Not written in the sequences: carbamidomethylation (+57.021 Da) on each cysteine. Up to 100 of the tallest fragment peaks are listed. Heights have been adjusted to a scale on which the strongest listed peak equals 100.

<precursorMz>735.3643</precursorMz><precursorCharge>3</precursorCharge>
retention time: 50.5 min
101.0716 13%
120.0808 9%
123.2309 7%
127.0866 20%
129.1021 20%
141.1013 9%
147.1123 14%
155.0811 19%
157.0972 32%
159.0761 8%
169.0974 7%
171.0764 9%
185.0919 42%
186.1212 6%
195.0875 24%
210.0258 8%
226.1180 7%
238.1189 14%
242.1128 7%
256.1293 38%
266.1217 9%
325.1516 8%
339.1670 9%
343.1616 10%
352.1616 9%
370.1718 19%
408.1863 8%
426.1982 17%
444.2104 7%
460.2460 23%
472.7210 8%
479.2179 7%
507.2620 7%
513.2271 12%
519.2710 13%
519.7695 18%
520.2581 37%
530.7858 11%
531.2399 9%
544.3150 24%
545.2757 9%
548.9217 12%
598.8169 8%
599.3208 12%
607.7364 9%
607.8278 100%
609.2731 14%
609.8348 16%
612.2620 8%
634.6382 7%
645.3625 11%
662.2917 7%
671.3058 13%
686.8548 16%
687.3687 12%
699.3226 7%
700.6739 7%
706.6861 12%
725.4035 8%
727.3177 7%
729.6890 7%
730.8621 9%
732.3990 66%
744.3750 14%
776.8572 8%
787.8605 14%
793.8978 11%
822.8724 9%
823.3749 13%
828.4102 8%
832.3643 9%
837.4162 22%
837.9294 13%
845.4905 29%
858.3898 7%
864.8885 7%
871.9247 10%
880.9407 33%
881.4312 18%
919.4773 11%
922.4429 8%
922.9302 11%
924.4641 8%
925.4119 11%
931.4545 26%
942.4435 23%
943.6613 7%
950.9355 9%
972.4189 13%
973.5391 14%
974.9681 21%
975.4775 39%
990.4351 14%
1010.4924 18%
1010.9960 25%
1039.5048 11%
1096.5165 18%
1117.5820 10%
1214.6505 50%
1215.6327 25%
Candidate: SPASTSSVN(deam)GTPGSQLSTPRSGK (0.99)
Modified residues: deamidation on N9 | Monoisotopic mass: 2203.0717 Da | Precursor mass error: -0.3 ppm | Matched intensity: 63% | Protein's organism: Homo sapiens | Measured neutral mass: 2203.071 Da | Order not fixed by the main ion series: S1-P2, G10-T11, P19-G22
Fragment annotation:
101.0716 imm. Q
127.0866 PG-CO internal
129.1021 y1-H2O
141.1013 PA-CO internal
147.1123 y1
155.0811 PG internal
157.0972 a2
159.0761 AS internal
169.0974 PA internal
185.0919 b2
186.1212 y2-H2O
238.1189 b3-H2O
242.1128 PGS internal
256.1293 b3
325.1516 b4-H2O
343.1616 b4
370.1718 PGSQ internal
426.1982 b5-H2O
444.2104 b5
513.2271 b6-H2O
530.7858 y10++
531.2399 b6
544.3150 y5
598.8169 y12-H2O++
599.3208 y12-NH3++
607.8278 y12++
645.3625 y6
686.8548 y14++
699.3226 b8-H2O
729.6890 precursor-NH3+++
732.3990 y7
744.3750 y15++
793.8978 y16++
828.4102 y17-H2O++
832.3643 b9
837.4162 y17++
845.4905 y8
871.9247 y18-H2O++
880.9407 y18++
922.4429 y19-H2O++
931.4545 y19++
972.4189 b11-H2O
973.5391 y9
974.9681 y20++
975.4775 y20++ 13C
990.4351 b11
1010.4924 y21++
1010.9960 y21++ 13C
1117.5820 y11
1214.6505 y12

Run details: The sample was obtained from Homo sapiens. Sample details: material: brain; extract: sarkosyl-insoluble fraction; method: label-free LC-MS/MS, Q Exactive Plus. Digestion: trypsin. Fragmentation was carried out by HCD.